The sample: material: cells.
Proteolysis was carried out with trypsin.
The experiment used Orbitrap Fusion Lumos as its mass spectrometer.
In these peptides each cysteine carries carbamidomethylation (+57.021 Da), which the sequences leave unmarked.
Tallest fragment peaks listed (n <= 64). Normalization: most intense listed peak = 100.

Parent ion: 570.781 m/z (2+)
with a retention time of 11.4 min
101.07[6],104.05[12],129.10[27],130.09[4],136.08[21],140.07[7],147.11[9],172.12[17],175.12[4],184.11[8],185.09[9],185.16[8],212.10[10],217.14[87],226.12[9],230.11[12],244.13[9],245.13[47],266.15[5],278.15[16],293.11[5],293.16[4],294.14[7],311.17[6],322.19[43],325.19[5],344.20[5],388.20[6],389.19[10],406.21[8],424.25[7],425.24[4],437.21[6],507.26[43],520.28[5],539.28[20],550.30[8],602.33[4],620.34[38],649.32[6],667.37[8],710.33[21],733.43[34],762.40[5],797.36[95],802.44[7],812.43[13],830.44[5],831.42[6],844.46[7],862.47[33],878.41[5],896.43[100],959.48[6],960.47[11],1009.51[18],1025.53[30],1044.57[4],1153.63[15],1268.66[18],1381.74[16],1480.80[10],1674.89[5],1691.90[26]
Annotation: y1 +R = 175.12; y2 +F = 322.19; y3 +D = 437.21; y4 +I = 550.30; y5 +C = 710.33; y6 +S = 797.36; y7 +V = 896.43; y8 +L = 1009.51; b2 +ML = 245.13; b3 +V = 344.20; y7-18 = 878.41; a2 = 217.14; Imm-M = 104.05
Assignment: MLVSCIDFR (firm, 99%)
PTMs: only the fixed ones | Elemental formula: C49H81N13O14S2 | Calculated mass: 1139.5467 Da | Bond coverage: 8 of 8 | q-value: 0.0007 | Observed mass: 1139.547 Da | Order taken from the database: none